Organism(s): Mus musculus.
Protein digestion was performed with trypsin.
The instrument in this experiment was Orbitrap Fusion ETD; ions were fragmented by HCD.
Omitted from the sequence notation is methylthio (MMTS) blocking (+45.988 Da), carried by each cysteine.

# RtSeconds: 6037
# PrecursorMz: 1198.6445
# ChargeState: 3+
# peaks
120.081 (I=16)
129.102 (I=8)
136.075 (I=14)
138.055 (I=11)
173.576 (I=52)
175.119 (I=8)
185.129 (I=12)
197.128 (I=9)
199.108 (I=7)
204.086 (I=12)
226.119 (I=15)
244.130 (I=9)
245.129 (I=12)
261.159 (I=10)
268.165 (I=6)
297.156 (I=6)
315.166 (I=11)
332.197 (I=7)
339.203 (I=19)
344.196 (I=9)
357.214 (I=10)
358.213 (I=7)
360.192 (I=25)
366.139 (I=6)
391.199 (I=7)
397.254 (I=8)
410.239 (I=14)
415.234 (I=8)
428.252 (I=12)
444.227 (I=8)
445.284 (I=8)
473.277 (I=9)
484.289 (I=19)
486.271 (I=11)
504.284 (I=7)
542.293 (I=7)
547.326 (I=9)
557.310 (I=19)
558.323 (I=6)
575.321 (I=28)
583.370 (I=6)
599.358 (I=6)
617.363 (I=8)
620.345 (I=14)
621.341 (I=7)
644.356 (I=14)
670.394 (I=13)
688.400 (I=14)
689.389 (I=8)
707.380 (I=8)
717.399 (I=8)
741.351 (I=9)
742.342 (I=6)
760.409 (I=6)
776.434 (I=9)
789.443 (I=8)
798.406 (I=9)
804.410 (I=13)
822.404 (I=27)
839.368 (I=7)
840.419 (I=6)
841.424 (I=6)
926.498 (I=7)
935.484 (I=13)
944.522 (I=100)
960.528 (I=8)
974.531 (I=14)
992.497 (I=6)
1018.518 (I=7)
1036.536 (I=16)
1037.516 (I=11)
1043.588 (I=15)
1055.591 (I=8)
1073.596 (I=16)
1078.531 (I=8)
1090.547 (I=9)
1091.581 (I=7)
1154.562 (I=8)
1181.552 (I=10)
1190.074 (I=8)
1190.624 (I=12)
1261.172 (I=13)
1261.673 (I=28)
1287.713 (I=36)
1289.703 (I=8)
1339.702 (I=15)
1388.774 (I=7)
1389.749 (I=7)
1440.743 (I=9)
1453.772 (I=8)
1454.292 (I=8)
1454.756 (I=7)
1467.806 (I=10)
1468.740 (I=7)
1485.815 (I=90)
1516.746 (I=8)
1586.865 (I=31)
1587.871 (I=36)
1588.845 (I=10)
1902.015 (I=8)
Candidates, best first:
1) LAATAFITQGVPVYLFSDITPTPFVPYTVSHLK	0.99
Mods: none
Elemental formula: C173H261N37O46
Cleavages seen: 17 of 32
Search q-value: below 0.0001
Protein: Phosphopentomutase (Pgm2, Q7TSV4)
Protein's organism: Mus musculus
Order not fixed by the main ion series: L1-A2, A3-T4, Q9-G10, P12-F16, S17-I19, P23-F24, P26-V29, H31-K33
Peak assignments: 120.08 [immonium F], 129.10 [y1-H2O], 136.08 [immonium Y], 185.13 [b2], 197.13 [int. VP], 199.11 [int. TP], 226.12 [int. AAT-H2O], 244.13 [int. AAT], 245.13 [int. PF], 261.16 [int. FI], 315.17 [int. AATA], 332.20 [int. AFI], 339.20 [b4-H2O], 344.20 [int. PFV], 357.21 [b4], 360.19 [int. PVY], 391.20 [int. ATAF], 397.25 [y3], 410.24 [b5-H2O], 415.23 [y7-H2O²⁺], 428.25 [b5], 473.28 [int. PVYL], 484.29 [y4], 547.33 [a6], 557.31 [b6-H2O], 575.32 [b6], 620.35 [int. PVYLF], 644.36 [y11²⁺], 670.39 [b7-H2O], 688.40 [b7], 707.38 [int. PVYLFS], 789.44 [b8], 926.50 [y8-H2O], 944.52 [y8], 974.53 [b10], 1043.59 [y9], 1055.59 [b11-H2O], 1073.60 [b11], 1261.17 [y22²⁺], 1261.67 [y22²⁺ M+1], 1287.71 [y11], 1388.77 [y12], 1453.77 [y26²⁺], 1467.81 [y13-H2O], 1485.82 [y13], 1586.87 [y14], 1587.87 [y14 M+1], 1902.02 [y17]